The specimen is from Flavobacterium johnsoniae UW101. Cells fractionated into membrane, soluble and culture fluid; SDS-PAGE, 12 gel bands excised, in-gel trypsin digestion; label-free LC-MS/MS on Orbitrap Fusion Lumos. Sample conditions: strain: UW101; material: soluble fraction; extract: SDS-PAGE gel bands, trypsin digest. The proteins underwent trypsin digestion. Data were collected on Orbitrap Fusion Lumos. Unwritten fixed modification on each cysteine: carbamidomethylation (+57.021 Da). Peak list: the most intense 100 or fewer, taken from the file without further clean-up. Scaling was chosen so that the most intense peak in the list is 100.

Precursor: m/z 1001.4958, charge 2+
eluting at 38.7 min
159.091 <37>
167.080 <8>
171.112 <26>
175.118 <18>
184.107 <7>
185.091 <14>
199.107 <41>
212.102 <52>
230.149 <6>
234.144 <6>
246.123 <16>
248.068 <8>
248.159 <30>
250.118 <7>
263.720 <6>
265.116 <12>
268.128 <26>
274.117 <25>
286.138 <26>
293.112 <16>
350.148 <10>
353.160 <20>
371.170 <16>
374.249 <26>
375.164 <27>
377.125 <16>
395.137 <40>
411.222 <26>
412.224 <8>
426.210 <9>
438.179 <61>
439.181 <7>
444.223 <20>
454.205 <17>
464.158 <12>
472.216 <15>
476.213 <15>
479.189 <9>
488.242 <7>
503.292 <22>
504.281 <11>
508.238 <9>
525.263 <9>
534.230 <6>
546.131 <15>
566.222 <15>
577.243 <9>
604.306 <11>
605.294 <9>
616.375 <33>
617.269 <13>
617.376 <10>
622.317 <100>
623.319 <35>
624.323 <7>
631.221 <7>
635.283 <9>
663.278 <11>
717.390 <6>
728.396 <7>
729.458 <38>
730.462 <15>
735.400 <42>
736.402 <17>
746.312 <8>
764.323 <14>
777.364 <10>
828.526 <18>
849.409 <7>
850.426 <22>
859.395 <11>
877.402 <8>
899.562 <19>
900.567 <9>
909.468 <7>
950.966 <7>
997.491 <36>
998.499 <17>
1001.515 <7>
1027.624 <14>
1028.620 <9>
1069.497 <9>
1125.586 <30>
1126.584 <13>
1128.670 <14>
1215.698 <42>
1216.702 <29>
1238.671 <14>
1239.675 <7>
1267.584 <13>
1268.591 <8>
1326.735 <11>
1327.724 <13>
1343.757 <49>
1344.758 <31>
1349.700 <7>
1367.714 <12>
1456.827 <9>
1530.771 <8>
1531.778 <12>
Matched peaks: Imm-W 159.091; int PS-H2O 167.080; a2 171.112; int PN-CO 184.107; int PS 185.091; b2 199.107; int PN 212.102; y2-H2O 230.149; int SW-CO 246.123; y2 248.159; int YT 265.116; b3-H2O 268.128; int SW 274.117; b3 286.138; int YE 293.112; int WY 350.148; int PSW-H2O 353.160; int PSW 371.170; int PNY 375.164; y3 411.222; y3 isotope 412.224; a4 444.223; b4-H2O 454.205; b4 472.216; int PNYT 476.213; int WYE 479.189; int LKFD 504.281; y4-NH3 508.238; y4 525.263; int PSWY 534.230; int SWYE 566.222; y5-H2O 604.306; y5-NH3 605.294; b5-H2O 617.269; y5 622.317; y5 isotope 623.319; y5 2nd isotope 624.323; b5 635.283; int PSWYE 663.278; y6-H2O 717.390; y6 735.400; y6 isotope 736.402; b6-H2O 746.312; b6 764.323; a7 849.409; y7 850.426; b7-H2O 859.395; b7 877.402; y15 2+ 950.966; y8 997.491; y8 isotope 998.499; y9 1125.586; y9 isotope 1126.584; y10 1238.671; y10 isotope 1239.675; b10 1267.584; b10 isotope 1268.591; y11-H2O 1349.700; y11 1367.714; y12 1530.771; y12 isotope 1531.778
Best match: TPSWYELKFDLPNYTK
Match probability: 99%
PTMs: none; Chemical formula: C96H136N20O27; Share of listed intensity explained: 62%; Backbone bonds with an ion: 14 of 15; Protein: WGR domain protein (Fjoh_4733, A5FAP3); Position in protein: 799-814; Stretches of unproven order: T15-K16